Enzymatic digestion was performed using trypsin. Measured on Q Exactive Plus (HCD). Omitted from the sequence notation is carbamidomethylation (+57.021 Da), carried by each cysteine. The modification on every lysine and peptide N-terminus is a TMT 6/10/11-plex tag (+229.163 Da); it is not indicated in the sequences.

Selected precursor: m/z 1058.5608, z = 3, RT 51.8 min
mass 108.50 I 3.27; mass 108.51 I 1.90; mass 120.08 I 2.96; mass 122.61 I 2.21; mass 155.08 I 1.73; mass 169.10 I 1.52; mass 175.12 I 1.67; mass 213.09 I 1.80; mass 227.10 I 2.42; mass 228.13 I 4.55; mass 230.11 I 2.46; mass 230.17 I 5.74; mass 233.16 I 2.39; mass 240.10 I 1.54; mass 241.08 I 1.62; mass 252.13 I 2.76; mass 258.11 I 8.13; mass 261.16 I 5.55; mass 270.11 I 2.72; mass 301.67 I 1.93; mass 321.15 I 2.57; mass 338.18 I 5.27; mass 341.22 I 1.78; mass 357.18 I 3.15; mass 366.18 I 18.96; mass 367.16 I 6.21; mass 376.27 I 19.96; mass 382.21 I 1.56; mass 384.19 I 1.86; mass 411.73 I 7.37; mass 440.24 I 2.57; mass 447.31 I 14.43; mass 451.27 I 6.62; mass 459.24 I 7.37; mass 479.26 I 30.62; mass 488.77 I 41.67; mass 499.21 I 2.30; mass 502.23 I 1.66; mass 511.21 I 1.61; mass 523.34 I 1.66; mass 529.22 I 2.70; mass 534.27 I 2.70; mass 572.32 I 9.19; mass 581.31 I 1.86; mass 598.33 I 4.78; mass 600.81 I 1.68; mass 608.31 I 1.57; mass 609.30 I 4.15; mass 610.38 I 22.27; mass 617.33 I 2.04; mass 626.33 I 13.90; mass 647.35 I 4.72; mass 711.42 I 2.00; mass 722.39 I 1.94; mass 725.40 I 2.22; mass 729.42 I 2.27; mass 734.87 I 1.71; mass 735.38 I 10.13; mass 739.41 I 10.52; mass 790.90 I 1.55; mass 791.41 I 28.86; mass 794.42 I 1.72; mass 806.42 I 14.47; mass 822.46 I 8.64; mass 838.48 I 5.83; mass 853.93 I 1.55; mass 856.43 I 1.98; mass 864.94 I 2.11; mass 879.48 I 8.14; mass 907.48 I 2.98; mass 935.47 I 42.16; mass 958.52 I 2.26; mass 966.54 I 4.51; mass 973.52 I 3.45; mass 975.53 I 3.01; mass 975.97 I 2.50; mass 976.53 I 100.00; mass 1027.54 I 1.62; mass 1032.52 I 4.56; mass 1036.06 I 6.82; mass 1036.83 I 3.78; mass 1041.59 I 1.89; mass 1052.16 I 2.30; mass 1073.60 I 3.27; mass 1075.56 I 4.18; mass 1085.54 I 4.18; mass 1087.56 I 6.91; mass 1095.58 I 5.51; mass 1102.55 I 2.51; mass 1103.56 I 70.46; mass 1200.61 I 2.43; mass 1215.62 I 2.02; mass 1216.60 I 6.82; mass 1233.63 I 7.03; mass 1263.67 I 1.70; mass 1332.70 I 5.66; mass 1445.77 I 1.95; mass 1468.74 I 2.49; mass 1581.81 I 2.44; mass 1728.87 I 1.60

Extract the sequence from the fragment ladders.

The precursor ion at m/z 1058.5608 carries charge 3+, so its neutral mass is 3172.661 Da.

y fragments, read from the C-terminus, starting with one water and one proton (19.018):
y1 376.27: +357.25 = K(+229.16)
y2 447.31: +71.04 = A
y3 610.38: +163.07 = Y
y4 725.40: +115.02 = D
y5 822.46: +97.06 = P
y6 879.48: +57.02 = G
y7 976.53: +97.05 = P
y9 1233.63: +257.10 = a gap that could be A + W, or C(+57.02) + P, or E + Q
y10 1332.70: +99.07 = V
y11 1445.77: +113.07 = L/I
From the last y ion up to MH+: 1727.90 = an unresolved gap

The b series goes from the N-terminus, and its starting value is a proton (1.007):
b2 459.24: +458.23 = a gap that could be D + N, after taking off the terminal +229.16
b3 572.32: +113.08 = L/I
b4 735.38: +163.06 = Y
b5 806.42: +71.04 = A
b6 935.47: +129.05 = E
b7 1032.52: +97.05 = P
b8 1103.56: +71.04 = A
b9 1200.61: +97.05 = P
b 1468.74: +268.13 = an unresolved gap
b 1581.81: +113.07 = L/I
b 1728.87: +147.06 = F

Result: <458.23>LYAEPAP<268.13>LFLV<257.10>PGPDYAK, incomplete where a mass is shown. Read L as L or I.

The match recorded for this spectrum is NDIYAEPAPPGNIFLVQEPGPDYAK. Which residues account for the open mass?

Gap 458.23 -> [+229.1629]-ND (458.233)
Gap 268.13 -> PGN (268.117)
Gap 257.10 -> QE (257.101)
The whole peptide comes to 3172.649 Da, against 3172.661 measured.

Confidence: confident
Peaks accounted for: 120.08 is immonium F; 155.08 is PG internal; 169.10 is PA internal; 213.09 is PD internal; 227.10 is EP internal; 228.13 is NI internal; 230.11 is QE-CO internal; 230.17 is whole tag; 233.16 is IF-CO internal; 240.10 is QE-H2O internal; 252.13 is PPG internal; 258.11 is QE internal; 261.16 is IF internal; 270.11 is GPD internal; 341.22 is LVQ internal; 357.18 is VQE internal; 366.18 is PPGN internal; 367.16 is PGPD internal; 376.27 is y1; 382.21 is PGNI internal; 411.73 is y5 2+; 440.24 is y6 2+; 447.31 is y2; 459.24 is b2; 479.26 is PPGNI internal; 488.77 is y7 2+; 534.27 is PAPPGN internal; 572.32 is b3; 608.31 is y9-H2O 2+; 610.38 is y3; 626.33 is PPGNIF internal; 725.40 is y4; 735.38 is b4; 806.42 is b5; 822.46 is y5; 879.48 is y6; 935.47 is b6; 958.52 is y7-H2O; 976.53 is y7; 1027.54 is y17-NH3 2+; 1032.52 is b7; 1036.06 is y17 2+; 1075.56 is a8; 1085.54 is b8-H2O; 1087.56 is y8-H2O; 1103.56 is b8; 1200.61 is b9; 1215.62 is y9-H2O; 1216.60 is y9-NH3; 1233.63 is y9; 1332.70 is y10; 1445.77 is y11; 1468.74 is b12; 1581.81 is b13; 1728.87 is b14